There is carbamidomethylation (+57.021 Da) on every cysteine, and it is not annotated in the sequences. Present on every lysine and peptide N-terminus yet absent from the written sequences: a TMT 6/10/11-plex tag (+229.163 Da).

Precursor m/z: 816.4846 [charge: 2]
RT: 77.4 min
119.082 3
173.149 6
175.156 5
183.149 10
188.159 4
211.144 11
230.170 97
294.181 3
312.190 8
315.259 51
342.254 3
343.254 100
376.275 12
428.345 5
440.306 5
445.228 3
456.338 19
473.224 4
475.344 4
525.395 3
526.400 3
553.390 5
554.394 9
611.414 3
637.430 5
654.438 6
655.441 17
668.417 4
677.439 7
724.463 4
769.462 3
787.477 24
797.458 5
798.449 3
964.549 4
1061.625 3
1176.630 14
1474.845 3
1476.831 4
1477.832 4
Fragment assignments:
| m/z | ion |
|---|---|
| 376.275 | y1 +K |
| 475.344 | y2 +V |
| 677.439 | y4 +TT |
| 964.549 | y7 +TAD |
| 1176.630 | y9 +PD |
| 343.254 | b1 +L |
| 456.338 | b2 +I |
| 553.390 | b3 +P |
| 668.417 | b4 +D |
| 769.462 | b5 +T |
| 315.259 | a1 |
| 428.345 | a2 |
| 525.395 | a3 |
| 183.149 | IP-CO internal |
| 211.144 | IP internal |
| 230.170 | intact tag |
Peptide matches:
* LIPDTADTTVK | very high
Formula: C67[13C]8H128N14[15N]2O23
Theoretical neutral mass: 1630.9547 Da
Precursor mass error: -0.1 ppm
Matched intensity: 72%
Cleavages seen: 8 of 10
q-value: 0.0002

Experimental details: The sample was taken from Equus caballus. Conditions of this sample: material: saliva; mixed conditions: acute abdominal disease and healthy horses with pooled internal standard. The enzyme used for digestion was trypsin. For these measurements the instrument was Q Exactive Plus.